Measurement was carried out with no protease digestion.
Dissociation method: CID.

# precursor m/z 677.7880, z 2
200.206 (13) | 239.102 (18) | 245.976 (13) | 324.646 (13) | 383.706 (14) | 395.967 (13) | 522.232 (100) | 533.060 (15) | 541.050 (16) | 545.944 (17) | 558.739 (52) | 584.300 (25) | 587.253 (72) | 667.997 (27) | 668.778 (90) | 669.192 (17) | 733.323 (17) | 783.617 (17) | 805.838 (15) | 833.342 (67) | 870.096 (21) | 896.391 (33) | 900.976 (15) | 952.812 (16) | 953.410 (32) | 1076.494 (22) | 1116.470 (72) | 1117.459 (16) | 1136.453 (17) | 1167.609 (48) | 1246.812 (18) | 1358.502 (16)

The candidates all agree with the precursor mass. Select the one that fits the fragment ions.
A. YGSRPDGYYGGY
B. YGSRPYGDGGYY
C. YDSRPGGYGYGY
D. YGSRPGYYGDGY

C, sequence YDSRPGGYGYGY. The b and y ion matches total 6 for A, 3 for B, 10 for C and 4 for D.

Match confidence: 99%
Peak identities:
m/z 239.102: y2
m/z 522.232: b4
m/z 558.739: b10 2+
m/z 587.253: b11 2+
m/z 668.778: precursor-H2O 2+
m/z 733.323: b7
m/z 833.342: y8
m/z 896.391: b8
m/z 953.410: b9
m/z 1076.494: y10
m/z 1116.470: b10